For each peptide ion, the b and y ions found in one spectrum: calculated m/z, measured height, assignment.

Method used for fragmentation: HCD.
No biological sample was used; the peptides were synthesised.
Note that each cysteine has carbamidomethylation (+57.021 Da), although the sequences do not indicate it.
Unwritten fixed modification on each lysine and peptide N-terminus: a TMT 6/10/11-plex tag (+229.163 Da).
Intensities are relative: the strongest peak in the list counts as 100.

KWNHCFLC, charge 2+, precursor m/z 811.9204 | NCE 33
179.048; 15 (y1)
292.133; 11 (y2)
439.201; 1 (y3)
512.808; 43 (b4²⁺)
587.428; 14 (b1)
592.824; 100 (b5²⁺)
599.232; 3 (y4)
666.358; 85 (b6²⁺)
722.900; 56 (b7²⁺)
736.291; 5 (y5)
773.507; 4 (b2)
850.333; 2 (y6)
887.550; 15 (b3)
1024.609; 9 (b4)
1036.413; 2 (y7)

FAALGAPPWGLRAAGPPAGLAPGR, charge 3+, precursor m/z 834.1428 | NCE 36
175.119; 22 (y1)
329.193; 19 (y3)
369.716; 2 (y8²⁺)
377.239; 30 (b1)
400.230; 5 (y4)
418.243; 7 (y9²⁺)
448.276; 27 (b2)
513.314; 2 (y5)
519.313; 36 (b3)
570.336; 5 (y6)
595.841; 1 (y13²⁺)
632.397; 19 (b4)
641.373; 3 (y7)
652.383; 4 (y14²⁺)
680.894; 5 (y15²⁺)
689.418; 33 (b5)
733.927; 9 (b12²⁺)
738.426; 7 (y8)
760.456; 74 (b6)
769.446; 5 (b13²⁺)
773.934; 3 (y16²⁺)
804.964; 3 (b14²⁺)
822.460; 5 (y17²⁺)
833.475; 100 (b15²⁺)
835.478; 16 (y9)
857.508; 2 (b7)
870.986; 46 (y18²⁺)
892.500; 20 (y10)
906.505; 12 (y19²⁺)
935.016; 46 (y20²⁺)
963.537; 16 (y11)
966.046; 4 (b18²⁺)
991.558; 30 (y21²⁺)
994.557; 22 (b19²⁺)
1027.076; 39 (y22²⁺)
1034.574; 24 (y12)
1051.099; 15 (b20²⁺)
1062.595; 55 (y23²⁺)
1086.618; 19 (b21²⁺)
1140.640; 6 (b9)
1163.655; 10 (b23²⁺)
1197.662; 3 (b10)

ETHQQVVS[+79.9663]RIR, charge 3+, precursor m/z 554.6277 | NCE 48
175.119; 68 (y1)
222.656; 5 (y3²⁺)
288.203; 16 (y2)
299.163; 24 (b3²⁺)
359.213; 79 (b1)
363.193; 57 (b4²⁺)
405.223; 4 (y6²⁺)
427.222; 25 (b5²⁺)
460.260; 100 (b2)
597.319; 69 (b3)
725.378; 15 (b4)
853.437; 4 (b5)

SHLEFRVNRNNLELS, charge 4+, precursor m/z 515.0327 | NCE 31
106.050; 11 (y1)
110.071; 1 (H immonium)
219.134; 4 (y2)
227.634; 1 (b2²⁺)
454.261; 5 (b2)
461.261; 1 (y4)
532.957; 4 (b11³⁺)
570.651; 7 (b12³⁺)
613.666; 100 (b13³⁺)
651.360; 25 (b14³⁺)
681.368; 1 (y11²⁺)
696.388; 3 (b4)
745.889; 2 (y12²⁺)
802.431; 1 (y13²⁺)

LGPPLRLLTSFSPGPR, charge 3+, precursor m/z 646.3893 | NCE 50
175.119; 17 (y1)
272.172; 6 (y2)
329.193; 3 (y3)
343.254; 26 (b1)
374.193; 1 (y7²⁺)
400.276; 100 (b2)
426.246; 19 (y4)
432.287; 7 (b6²⁺)
488.829; 2 (b7²⁺)
497.328; 12 (b3)
513.278; 6 (y5)
545.371; 1 (b8²⁺)
595.895; 2 (b9²⁺)
639.411; 4 (b10²⁺)
660.346; 4 (y6)
707.465; 8 (b5)
747.378; 7 (y7)
848.426; 12 (y8)
961.510; 9 (y9)
1074.594; 9 (y10)

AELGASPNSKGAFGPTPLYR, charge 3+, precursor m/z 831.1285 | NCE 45
175.119; 57 (y1)
301.207; 53 (b1)
325.187; 2 (y5²⁺)
338.182; 10 (y2)
430.250; 100 (b2)
451.266; 3 (y3)
543.334; 31 (b3)
548.319; 31 (y4)
600.355; 67 (b4)
649.367; 2 (y5)
671.393; 50 (b5)
707.409; 7 (b10²⁺)
718.417; 3 (y11²⁺)
735.919; 11 (b11²⁺)
746.420; 11 (y6)
758.425; 41 (b6)
761.933; 3 (y12²⁺)
771.438; 12 (b12²⁺)
803.441; 21 (y7)
844.972; 8 (b13²⁺)
855.477; 1 (b7)
867.480; 6 (y14²⁺)
873.483; 11 (b14²⁺)
910.996; 2 (y15²⁺)
946.515; 1 (y16²⁺)
950.509; 15 (y8)
969.520; 8 (b8)
972.533; 3 (b16²⁺)
975.026; 1 (y17²⁺)
1021.547; 7 (y9)
1031.568; 1 (y18²⁺)
1056.552; 6 (b9)
1078.568; 25 (y10)
1435.826; 2 (y11)
1522.858; 2 (y12)
1733.954; 3 (y14)

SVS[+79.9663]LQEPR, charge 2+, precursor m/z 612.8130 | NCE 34
175.119; 18 (y1)
272.172; 100 (y2)
317.202; 7 (b1)
401.214; 3 (y3)
416.271; 6 (b2)
529.273; 3 (y4)
642.357; 9 (y5)
824.412; 4 (b5)
953.454; 8 (b6)

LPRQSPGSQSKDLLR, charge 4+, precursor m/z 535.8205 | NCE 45
175.119; 100 (y1)
288.203; 7 (y2)
298.708; 25 (b3²⁺)
343.254; 85 (b1)
401.287; 62 (y3)
406.253; 12 (b5²⁺)
437.290; 2 (y5²⁺)
440.307; 3 (b2)
443.928; 1 (y10³⁺)
480.806; 5 (y6²⁺)
483.290; 14 (b7²⁺)
516.314; 11 (y4)
526.806; 9 (b8²⁺)
542.323; 4 (b11³⁺)
544.835; 2 (y7²⁺)
580.665; 49 (b12³⁺)
588.351; 7 (y8²⁺)
590.835; 6 (b9²⁺)
596.408; 11 (b3)
600.009; 4 (y14³⁺)
616.862; 19 (y9²⁺)
634.351; 5 (b10²⁺)
656.054; 6 (b14³⁺)
665.388; 27 (y10²⁺)
708.904; 7 (y11²⁺)
772.933; 2 (y12²⁺)
811.499; 2 (b5)
870.494; 2 (b12²⁺)
899.510; 3 (y14²⁺)
960.604; 2 (y6)
1329.769; 2 (y10)

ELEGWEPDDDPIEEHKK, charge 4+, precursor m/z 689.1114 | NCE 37
359.213; 11 (b1)
367.270; 5 (y2²⁺)
376.276; 10 (y1)
435.800; 15 (y3²⁺)
446.943; 11 (y7³⁺)
472.297; 11 (b2)
485.285; 1 (y8³⁺)
500.321; 15 (y4²⁺)
564.843; 27 (y5²⁺)
594.321; 8 (y11³⁺)
601.339; 24 (b3)
621.385; 13 (y6²⁺)
658.361; 53 (b4)
669.911; 100 (y7²⁺)
727.424; 14 (y8²⁺)
733.534; 4 (y2)
784.938; 13 (y9²⁺)
842.451; 13 (y10²⁺)
844.440; 34 (b5)
870.593; 4 (y3)
890.978; 32 (y11²⁺)
955.499; 2 (y12²⁺)
973.483; 24 (b6)
999.635; 3 (y4)
1128.678; 3 (y5)
1338.815; 1 (y7)
1415.616; 2 (b10)